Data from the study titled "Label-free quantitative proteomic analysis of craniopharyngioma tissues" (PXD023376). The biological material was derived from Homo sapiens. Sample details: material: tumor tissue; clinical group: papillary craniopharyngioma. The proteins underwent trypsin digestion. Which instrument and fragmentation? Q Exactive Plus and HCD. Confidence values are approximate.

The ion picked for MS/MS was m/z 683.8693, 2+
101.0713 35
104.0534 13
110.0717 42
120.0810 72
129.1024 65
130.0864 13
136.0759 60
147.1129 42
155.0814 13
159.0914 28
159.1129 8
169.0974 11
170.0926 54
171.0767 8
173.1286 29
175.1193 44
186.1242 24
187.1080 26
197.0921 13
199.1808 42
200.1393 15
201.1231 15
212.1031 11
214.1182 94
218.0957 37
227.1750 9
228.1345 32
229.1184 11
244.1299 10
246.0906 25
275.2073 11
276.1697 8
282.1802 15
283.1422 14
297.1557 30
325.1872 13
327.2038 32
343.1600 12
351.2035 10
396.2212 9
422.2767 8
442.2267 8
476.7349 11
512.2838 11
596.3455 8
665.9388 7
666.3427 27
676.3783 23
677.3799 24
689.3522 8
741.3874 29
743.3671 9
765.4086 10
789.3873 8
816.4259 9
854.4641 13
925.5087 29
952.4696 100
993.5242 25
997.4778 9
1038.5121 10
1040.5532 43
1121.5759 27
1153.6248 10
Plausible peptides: {"VNLDALTQHLDK": "almost certain, 99%"}
Mods: none; Monoisotopic mass: 1365.7252 Da; Mass error: -0.9 ppm; Bond coverage: 7 of 11; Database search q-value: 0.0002; Observed mass: 1365.724 Da; Residues the ladder does not order: V1-N2, T7-Q8, H9-D11
What each peak is: 147.1129 (y1), 512.2838 (y4), 741.3874 (y6), 854.4641 (y7), 925.5087 (y8), 1040.5532 (y9), 1153.6248 (y10), 214.1182 (b2), 327.2038 (b3), 442.2267 (b4), 129.1024 (y1-H2O), 130.0864 (y1-NH3), 244.1299 (y2-H2O), 197.0921 (b2-NH3), 186.1242 (a2), 343.1600 (int(NLD)), 101.0713 (imm(Q)), 110.0717 (imm(H))